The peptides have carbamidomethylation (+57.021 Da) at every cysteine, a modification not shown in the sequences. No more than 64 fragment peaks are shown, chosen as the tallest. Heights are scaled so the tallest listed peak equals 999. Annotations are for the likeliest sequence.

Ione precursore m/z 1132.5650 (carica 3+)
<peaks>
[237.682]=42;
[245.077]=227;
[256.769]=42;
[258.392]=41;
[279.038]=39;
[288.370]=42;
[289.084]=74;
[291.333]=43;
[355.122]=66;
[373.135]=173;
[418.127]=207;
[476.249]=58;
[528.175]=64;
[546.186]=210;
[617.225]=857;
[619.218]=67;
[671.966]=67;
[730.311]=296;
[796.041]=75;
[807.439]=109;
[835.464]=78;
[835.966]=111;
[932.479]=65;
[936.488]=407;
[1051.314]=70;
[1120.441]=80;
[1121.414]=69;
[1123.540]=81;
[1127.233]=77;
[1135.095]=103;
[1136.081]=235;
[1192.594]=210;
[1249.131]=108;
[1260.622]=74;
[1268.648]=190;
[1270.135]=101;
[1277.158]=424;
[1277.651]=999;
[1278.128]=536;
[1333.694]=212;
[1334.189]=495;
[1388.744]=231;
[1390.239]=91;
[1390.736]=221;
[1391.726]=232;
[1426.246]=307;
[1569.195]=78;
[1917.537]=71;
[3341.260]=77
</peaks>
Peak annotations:
835.46  y13^2+
936.49  y15^2+ +SD
1277.16  y22^2+
1333.69  y23^2+ +L
1390.24  y24^2+ +L
289.08  b2 +(ac)-MD
418.13  b3 +E
546.19  b4 +Q
617.23  b5 +A
730.31  b6 +L
1268.65  y22-17^2+
528.18  b4-18
373.14  int(DEQ)
835.97  y13^2+ M+1
1277.65  y22^2+ M+1
1334.19  y23^2+ M+1
1390.74  y24^2+ M+1
Candidate peptides:
- (ac)-MDEQALLGLNPNADSDFRQRALAYFEQLK 0.90
PTMs: acetylation on the N-terminus | Formula: C149H231N41O48S | Theoretical neutral mass: 3394.6616 Da | Precursor error: +3.4 ppm | Explained intensity: 58% | Cleavages seen: 8 of 28 | Protein: Exportin-T (XPOT, O43592) | Taxon: Homo sapiens | Neutral mass: 3394.673 Da

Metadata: Species: Homo sapiens. Cleavage enzyme: trypsin. The experiment used HCD for fragmentation.